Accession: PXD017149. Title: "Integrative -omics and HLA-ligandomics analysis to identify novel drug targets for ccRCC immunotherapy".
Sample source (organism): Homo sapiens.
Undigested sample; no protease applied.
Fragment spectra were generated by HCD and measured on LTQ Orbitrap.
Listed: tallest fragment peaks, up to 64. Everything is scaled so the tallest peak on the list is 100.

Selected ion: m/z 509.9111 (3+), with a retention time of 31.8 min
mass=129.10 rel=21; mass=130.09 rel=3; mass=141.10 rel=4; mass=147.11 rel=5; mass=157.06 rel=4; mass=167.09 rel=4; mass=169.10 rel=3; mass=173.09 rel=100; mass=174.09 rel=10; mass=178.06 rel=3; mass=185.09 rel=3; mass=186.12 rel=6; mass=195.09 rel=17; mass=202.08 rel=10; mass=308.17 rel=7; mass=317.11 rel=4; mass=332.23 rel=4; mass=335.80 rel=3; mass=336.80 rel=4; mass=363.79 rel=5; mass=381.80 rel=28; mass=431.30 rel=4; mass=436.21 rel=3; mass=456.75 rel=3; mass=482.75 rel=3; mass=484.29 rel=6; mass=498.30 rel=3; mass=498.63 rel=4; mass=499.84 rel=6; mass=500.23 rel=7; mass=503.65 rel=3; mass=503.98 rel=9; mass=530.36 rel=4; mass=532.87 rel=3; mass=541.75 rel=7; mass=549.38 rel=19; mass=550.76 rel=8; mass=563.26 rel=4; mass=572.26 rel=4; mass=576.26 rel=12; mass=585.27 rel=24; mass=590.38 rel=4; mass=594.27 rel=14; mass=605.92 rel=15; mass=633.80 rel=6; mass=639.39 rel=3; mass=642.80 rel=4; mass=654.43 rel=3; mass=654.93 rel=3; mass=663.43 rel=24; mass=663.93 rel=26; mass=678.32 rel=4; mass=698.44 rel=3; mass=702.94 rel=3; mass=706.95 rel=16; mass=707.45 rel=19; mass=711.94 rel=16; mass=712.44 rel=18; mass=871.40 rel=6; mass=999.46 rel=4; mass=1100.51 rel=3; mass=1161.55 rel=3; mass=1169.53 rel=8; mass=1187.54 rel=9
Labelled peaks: 173.09: y(2) +PG, 195.09: b(2) +GH, 308.17: b(3) +L, 871.40: b(7), 436.21: b(7)^2, 999.46: b(8) +Q, 500.23: b(8)^2, 1100.51: b(9) +T, 550.76: b(9)^2, 1187.54: b(10) +S, 594.27: b(10)^2, 642.80: b(11)^2 +P, 678.32: b(12)^2 +A, 541.75: b(9)-H2O^2, 1169.53: b(10)-H2O, 585.27: b(10)-H2O^2, 633.80: b(11)-H2O^2, 167.09: a(2)
Top hit: GHLYREDQTSPAPG, high, 99%
Molecular formula: C65H98N20O23 | Calculated mass: 1526.7114 Da | Mass error: +0.1 ppm | Intensity explained: 39% | Protein match: Phosphoinositide-3-kinase-interacting protein 1 (PIK3IP1, Q96FE7) | Taxon: Homo sapiens | Stretches of unproven order: G1-H2, Y4-D7, P13-G14
Likely interfering peptide: NSDIVIRAKVVGKK [z=3] - 147.11: y(1), 202.08: b(2), 317.11: b(3), 332.23: y(3), 431.30: y(4), 530.36: y(5)